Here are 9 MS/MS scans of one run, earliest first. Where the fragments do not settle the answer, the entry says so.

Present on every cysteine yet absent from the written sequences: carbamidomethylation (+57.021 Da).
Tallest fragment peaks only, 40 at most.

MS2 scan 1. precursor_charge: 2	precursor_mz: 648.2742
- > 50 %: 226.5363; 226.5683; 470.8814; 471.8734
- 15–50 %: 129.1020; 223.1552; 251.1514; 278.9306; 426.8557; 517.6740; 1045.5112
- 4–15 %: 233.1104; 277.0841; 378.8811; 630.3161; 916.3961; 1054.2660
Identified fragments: y2 +VD = 233.1104; b9 = 916.3961
Candidates, best first:
* NGKSGEDVEM[+15.9949]VD [weak]

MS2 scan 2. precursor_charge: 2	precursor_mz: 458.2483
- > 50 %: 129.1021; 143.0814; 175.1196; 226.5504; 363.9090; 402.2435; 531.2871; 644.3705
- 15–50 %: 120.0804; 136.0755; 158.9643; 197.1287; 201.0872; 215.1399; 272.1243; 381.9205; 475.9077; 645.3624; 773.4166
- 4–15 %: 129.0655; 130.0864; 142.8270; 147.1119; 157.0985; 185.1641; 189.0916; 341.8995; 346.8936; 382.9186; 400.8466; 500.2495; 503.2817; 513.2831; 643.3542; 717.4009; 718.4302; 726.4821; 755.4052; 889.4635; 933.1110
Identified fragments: y1 +R = 175.1196; y4 +GAV = 402.2435; y5 +E = 531.2871; y6 +L = 644.3705; y7 +E = 773.4166; b2 +AA = 143.0814; b3 +E = 272.1243; y5-H2O = 513.2831; y7-H2O = 755.4052; int. GA = 129.0655; int. AE = 201.0872
Candidates, best first:
* AAELEGAVR [very strong]
Calculated mass: 914.4821 Da

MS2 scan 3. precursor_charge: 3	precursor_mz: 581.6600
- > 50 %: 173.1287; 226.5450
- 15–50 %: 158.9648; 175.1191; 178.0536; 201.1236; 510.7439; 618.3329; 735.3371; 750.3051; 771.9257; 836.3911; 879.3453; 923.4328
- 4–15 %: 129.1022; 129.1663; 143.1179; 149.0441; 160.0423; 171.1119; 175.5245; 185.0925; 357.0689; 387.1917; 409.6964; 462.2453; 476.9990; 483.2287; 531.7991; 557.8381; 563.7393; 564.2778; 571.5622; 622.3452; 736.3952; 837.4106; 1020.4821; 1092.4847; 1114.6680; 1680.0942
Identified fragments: y1 +R = 175.1191; y10 = 1114.6680; y10 2+ = 557.8381; y11 2+ +E = 622.3452; y13 2+ +VE = 736.3952; y14 2+ +A = 771.9257; b2 +TV = 201.1236; a2 = 173.1287
Candidates, best first:
* TVAVEEGPTKTVDIKR [strong]
Calculated mass: 1741.9574 Da

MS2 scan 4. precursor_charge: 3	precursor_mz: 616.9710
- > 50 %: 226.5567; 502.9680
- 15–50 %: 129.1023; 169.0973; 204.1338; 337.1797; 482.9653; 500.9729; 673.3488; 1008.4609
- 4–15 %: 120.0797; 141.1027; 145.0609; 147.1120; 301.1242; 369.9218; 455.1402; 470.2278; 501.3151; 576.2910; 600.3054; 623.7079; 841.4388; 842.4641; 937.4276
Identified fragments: y1 +K = 147.1120; y2 +G = 204.1338; y6 = 576.2910; y7 +P = 673.3488; y7 2+ = 337.1797; y9 +PA = 841.4388; b2 +SG = 145.0609; b9 = 937.4276; b10 +A = 1008.4609; y1-H2O = 129.1023
Candidates, best first:
* SGAYEKVDSAPAPAVSDGK [strong]
Calculated mass: 1847.8901 Da

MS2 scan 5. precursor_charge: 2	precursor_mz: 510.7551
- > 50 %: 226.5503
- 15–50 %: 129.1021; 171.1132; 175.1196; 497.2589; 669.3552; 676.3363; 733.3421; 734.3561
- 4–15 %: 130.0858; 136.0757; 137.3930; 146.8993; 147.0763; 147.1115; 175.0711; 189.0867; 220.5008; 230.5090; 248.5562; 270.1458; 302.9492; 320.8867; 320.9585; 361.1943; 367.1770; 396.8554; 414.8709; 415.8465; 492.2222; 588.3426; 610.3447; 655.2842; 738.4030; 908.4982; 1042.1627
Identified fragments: y1 +K = 147.1115; y6 = 676.3363; y7 +G = 733.3421; y7 2+ = 367.1770; b2 +SS = 175.0711; y1-H2O = 129.1021; y1-NH3 = 130.0858; y7-CH4SO = 669.3552; b3-H2O = 270.1458; a2 = 147.0763
Candidates, best first:
* SSLGPM[+15.9949]GLDK [strong]
Calculated mass: 1019.4957 Da

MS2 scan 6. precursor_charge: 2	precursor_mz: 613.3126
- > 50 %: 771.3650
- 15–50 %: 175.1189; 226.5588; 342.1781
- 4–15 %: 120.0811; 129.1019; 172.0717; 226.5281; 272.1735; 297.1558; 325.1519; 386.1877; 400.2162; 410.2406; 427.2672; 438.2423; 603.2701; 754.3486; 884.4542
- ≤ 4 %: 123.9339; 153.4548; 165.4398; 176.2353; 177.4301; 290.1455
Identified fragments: y1 +R = 175.1189; y2 +D = 290.1455; y5 +SPE = 603.2701; y7 +PA = 771.3650; y7 2+ = 386.1877; y8 +I = 884.4542; b4 = 342.1781; y7-NH3 = 754.3486; b4-NH3 = 325.1519; b5-NH3 = 438.2423; int. GN = 172.0717
Candidates, best first:
* LGNGIPASPEDR [strong]
Calculated mass: 1224.6099 Da

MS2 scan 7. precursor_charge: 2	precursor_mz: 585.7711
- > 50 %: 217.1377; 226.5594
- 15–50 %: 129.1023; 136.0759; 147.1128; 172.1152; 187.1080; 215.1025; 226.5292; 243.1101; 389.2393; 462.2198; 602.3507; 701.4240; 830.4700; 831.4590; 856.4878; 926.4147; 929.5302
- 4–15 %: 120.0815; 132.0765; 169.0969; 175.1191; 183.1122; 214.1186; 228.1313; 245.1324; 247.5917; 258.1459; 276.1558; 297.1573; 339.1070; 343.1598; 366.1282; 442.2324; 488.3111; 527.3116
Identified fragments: y1 +K = 147.1128; y2 +E = 276.1558; y4 +GE = 462.2198; y8 = 926.4147; b2 +ML = 245.1324; y1-H2O = 129.1023; y2-H2O = 258.1459; a2 = 217.1377; int. SDY = 366.1282; immonium Y = 136.0759
Candidates, best first:
* MLSDYVGEEK [strong]
Calculated mass: 1169.5274 Da
Probably co-isolated: GGQVEVNVLEK, 2+, precursor 586.32. Ions: b3 = 243.1101; y3 = 389.2393; y4 = 488.3111; y5 = 602.3507; y6 = 701.4240; y8 = 929.5302

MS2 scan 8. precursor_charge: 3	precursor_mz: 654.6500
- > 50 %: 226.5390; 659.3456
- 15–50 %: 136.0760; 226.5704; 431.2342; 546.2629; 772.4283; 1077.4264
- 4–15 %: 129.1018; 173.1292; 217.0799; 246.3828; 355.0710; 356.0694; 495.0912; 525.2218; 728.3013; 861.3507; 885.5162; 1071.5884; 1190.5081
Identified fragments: y3 +QQR = 431.2342; y4 +D = 546.2629; y5 +L = 659.3456; y6 +L = 772.4283; y7 +L = 885.5162; y9 +GE = 1071.5884; b2 +SE = 217.0799; b6 = 728.3013; b9 +YGE = 1077.4264; b10 +L = 1190.5081; immonium Y = 136.0760
Candidates, best first:
* SEPHNYYGELLLDQQR [very strong]
Calculated mass: 1960.9279 Da

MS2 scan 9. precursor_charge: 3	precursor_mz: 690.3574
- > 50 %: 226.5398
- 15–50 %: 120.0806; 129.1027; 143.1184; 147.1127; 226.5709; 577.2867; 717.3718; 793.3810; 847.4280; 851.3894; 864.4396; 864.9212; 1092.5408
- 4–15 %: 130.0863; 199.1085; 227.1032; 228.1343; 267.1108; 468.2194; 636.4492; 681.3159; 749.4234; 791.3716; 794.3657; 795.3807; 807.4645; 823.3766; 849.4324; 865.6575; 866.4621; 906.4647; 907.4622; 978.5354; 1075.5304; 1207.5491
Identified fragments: y1 +K = 147.1127; y5 = 717.3718; y6 +F = 864.4396; y14 2+ = 864.9212; b3 +GLG = 228.1343; b8 = 793.3810; b9 +I = 906.4647; b11 +AD = 1092.5408; y1-H2O = 129.1027; y1-NH3 = 130.0863; y6-NH3 = 847.4280; y8-NH3 = 1075.5304; a2 = 143.1184; immonium F = 120.0806
Candidates, best first:
* GLGLHEGEIADIFNRWNK [strong]
Calculated mass: 2068.0490 Da

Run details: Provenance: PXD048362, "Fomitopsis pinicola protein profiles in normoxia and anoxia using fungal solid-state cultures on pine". Biological source: Fomitopsis pinicola. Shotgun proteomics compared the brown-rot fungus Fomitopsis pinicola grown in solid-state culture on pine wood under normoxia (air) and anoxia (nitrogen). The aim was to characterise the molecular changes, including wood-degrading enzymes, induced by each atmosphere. Proteolysis was carried out with trypsin. Instrument used: Orbitrap Exploris 480.